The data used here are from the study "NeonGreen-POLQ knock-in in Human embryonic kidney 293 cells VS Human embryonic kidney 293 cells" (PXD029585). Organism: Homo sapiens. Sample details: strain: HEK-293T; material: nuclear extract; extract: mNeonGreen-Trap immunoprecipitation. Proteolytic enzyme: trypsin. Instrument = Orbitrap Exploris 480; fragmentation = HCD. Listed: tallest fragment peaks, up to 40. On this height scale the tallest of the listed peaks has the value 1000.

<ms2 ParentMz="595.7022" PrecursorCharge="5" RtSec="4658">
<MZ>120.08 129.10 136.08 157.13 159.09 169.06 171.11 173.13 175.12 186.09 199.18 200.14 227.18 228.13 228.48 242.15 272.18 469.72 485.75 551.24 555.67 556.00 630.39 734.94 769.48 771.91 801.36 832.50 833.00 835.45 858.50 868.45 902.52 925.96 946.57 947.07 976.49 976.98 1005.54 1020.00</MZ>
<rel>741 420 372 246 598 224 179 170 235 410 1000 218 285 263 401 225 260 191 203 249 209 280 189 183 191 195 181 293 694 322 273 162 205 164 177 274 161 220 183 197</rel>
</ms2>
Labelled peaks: y7 801.36, y8++ 469.72, y9++ 551.24, b14++ 771.91, y1-H2O 129.10, imm F 120.08, imm Y 136.08
Proposed peptide: ATEEISKDLRATLNAFLYHMGQHSNK, probability 60%; or anything else, probability 40%
Measured neutral mass: 2973.475 Da